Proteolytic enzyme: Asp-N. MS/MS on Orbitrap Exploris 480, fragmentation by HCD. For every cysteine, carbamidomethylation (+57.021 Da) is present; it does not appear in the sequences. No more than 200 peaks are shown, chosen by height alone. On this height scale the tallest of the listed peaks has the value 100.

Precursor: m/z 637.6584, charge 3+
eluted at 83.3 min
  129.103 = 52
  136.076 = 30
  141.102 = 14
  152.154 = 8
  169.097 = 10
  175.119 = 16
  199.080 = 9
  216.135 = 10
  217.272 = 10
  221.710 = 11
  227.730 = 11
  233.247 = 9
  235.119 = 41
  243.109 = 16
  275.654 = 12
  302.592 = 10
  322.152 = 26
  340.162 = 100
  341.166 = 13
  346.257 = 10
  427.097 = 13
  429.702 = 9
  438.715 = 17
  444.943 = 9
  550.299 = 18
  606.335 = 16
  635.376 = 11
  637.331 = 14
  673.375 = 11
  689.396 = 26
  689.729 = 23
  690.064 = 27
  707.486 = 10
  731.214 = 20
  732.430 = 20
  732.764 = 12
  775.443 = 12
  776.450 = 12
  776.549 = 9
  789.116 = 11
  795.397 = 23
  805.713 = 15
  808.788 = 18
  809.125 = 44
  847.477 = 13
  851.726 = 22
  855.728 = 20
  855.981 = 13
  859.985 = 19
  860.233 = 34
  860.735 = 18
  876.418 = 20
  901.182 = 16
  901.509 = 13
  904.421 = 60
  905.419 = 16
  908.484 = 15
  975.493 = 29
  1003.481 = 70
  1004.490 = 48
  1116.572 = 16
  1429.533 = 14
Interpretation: DSPRLDGYVLASSPIPHS
How sure: very likely, 90%
Formula: C84H131N23O28
Monoisotopic mass: 1909.9534 Da
Share of listed intensity explained: 40%
Bonds covered: 6 of 17
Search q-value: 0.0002
Order not shown by the fragments: D1-Y8, A11-S13, P14-I15, H17-S18
Ions assigned: 340.162 y3; 1003.481 b9; 904.421 b8; 1004.490 b9 isotope; 136.076 Y immonium; 975.493 a9; 322.152 y3-H2O; 795.397 y8; 876.418 a8; 550.299 y5; 1116.572 b10; 905.419 b8 isotope; 243.109 y2; 908.484 y9; 341.166 y3 isotope; 275.654 y5++